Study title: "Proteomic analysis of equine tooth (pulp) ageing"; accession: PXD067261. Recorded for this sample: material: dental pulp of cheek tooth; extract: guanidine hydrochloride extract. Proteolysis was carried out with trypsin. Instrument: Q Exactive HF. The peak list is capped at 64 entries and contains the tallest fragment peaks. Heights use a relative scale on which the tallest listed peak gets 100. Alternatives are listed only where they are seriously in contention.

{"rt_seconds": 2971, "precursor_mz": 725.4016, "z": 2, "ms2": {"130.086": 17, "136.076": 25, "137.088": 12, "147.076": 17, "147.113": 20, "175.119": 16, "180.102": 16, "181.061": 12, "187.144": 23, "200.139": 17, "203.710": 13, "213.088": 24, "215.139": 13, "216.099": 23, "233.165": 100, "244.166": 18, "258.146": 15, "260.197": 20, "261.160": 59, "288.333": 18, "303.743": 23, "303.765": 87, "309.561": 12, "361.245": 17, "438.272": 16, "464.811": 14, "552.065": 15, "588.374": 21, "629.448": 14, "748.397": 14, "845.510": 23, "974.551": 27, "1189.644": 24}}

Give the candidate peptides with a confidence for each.
FLSQESGIVQTLK
Posterior probability: 99%

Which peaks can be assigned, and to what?
233.165 a(2); 261.160 b(2); 974.551 y(9); 1189.644 y(11); 187.144 internal TL-CO; 216.099 internal SQ; 845.510 y(8); 588.374 y(5); 147.113 y(1); 260.197 y(2); 130.086 y(1)-NH3; 361.245 y(3); 258.146 internal SGI; 215.139 internal TL

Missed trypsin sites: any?
None present.

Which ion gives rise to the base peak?
That's a(2) at m/z 233.165, in other words the first 2 residues (FL), charge 1+, minus CO.